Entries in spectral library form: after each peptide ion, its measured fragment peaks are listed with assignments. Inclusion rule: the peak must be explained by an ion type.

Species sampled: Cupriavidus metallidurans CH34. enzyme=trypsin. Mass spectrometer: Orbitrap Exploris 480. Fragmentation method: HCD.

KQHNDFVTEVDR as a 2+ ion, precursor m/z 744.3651
-----
	175.119 = 74 <y(1)>
	240.135 = 38 <b(2)-NH3>
	616.291 = 54 <y(10)^2>
	619.306 = 33 <y(5)>
	671.809 = 52 <y(11)-NH3^2>
	718.368 = 34 <y(6)>
	865.439 = 63 <y(7)>
	980.462 = 59 <y(8)>
	1094.513 = 83 <y(9)>
	1231.571 = 100 <y(10)>
-----
Match confidence: 99%

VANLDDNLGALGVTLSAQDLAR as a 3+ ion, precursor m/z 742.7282
-----
	171.113 = 15 <b(2)>
	175.119 = 48 <y(1)>
	285.156 = 18 <b(3)>
	359.238 = 24 <y(3)>
	602.324 = 24 <y(5)>
	673.364 = 32 <y(6)>
	760.396 = 100 <y(7)>
	873.470 = 33 <y(8)>
	974.516 = 68 <y(9)>
	983.473 = 14 <b(10)>
	1130.611 = 27 <y(11)>
-----
Match confidence: 99%

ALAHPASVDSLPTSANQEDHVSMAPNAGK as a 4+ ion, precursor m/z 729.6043
-----
	204.134 = 33 <y(2)>
	212.103 = 20 <internal-PN>
	275.171 = 27 <y(3)>
	283.140 = 20 <internal-APN>
	340.160 = 10 <internal-PNAG>
	365.230 = 23 <a(4)>
	393.224 = 48 <b(4)>
	431.726 = 10 <b(9)^2>
	466.236 = 14 <b(10)-H2O^2>
	469.240 = 14 <y(5)-NH3>
	475.242 = 12 <b(10)^2>
	486.267 = 98 <y(5)>
	506.253 = 10 <y(10)^2>
	557.311 = 30 <y(6)>
	561.316 = 16 <b(6)>
	618.622 = 16 <y(18)^3>
	618.957 = 32 <y(18)^3 M+1>
	630.334 = 17 <b(7)-H2O>
	648.347 = 22 <b(7)>
	688.344 = 11 <y(7)>
	747.408 = 14 <b(8)>
	749.352 = 14 <y(14)^2>
	775.376 = 61 <y(8)>
	828.379 = 44 <y(16)^2>
	862.441 = 55 <b(9)>
	869.900 = 10 <y(17)-H2O^2>
	874.456 = 28 <y(9)>
	878.907 = 30 <y(17)^2>
	918.917 = 9 <y(18)-NH3^2>
	919.421 = 16 <y(18)-NH3^2 M+1>
	927.427 = 64 <y(18)^2>
	931.465 = 95 <b(10)-H2O>
	949.475 = 100 <b(10)>
	1011.503 = 16 <y(10)>
	1012.467 = 12 <b(20)-H2O^2>
	1034.562 = 13 <a(11)>
	1044.548 = 28 <b(11)-H2O>
	1062.544 = 25 <b(11)>
	1126.542 = 13 <y(11)>
	1255.585 = 12 <y(12)>
-----
Match confidence: 99%